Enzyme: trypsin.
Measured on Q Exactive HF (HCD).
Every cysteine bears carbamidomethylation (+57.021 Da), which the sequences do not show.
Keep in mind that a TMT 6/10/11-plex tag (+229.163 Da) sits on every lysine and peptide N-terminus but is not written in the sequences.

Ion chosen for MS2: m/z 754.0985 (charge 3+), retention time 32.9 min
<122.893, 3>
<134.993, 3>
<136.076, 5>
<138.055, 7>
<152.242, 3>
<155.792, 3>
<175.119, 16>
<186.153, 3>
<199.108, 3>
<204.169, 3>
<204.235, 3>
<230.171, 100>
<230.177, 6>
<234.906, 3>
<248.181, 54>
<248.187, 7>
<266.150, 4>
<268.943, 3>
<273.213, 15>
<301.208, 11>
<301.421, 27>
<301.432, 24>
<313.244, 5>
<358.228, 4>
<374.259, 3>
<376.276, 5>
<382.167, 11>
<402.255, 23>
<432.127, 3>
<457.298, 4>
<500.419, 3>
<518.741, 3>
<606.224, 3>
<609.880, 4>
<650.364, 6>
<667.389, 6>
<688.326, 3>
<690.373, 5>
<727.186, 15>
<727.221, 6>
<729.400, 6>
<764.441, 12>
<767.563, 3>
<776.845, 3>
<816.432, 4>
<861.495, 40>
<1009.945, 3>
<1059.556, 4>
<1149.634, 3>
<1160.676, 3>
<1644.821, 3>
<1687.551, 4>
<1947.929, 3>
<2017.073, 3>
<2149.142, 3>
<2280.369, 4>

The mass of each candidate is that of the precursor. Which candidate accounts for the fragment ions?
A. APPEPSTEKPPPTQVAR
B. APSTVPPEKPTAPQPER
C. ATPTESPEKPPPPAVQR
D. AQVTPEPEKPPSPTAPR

C. For the b and y ions, the match counts are 2 for A, 2 for B, 9 for C and 2 for D.

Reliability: confident, 99%
Fragment assignments: y1 (175.119) | intact tag (230.171) | internal PPA (266.150) | a1 (273.213) | b1 (301.208) | a2 (374.259) | b2 (402.255) | y9 2+ (609.880) | y6-NH3 (650.364) | y6 (667.389) | b5 (729.400) | y7 (764.441) | b6 (816.432) | y8 (861.495)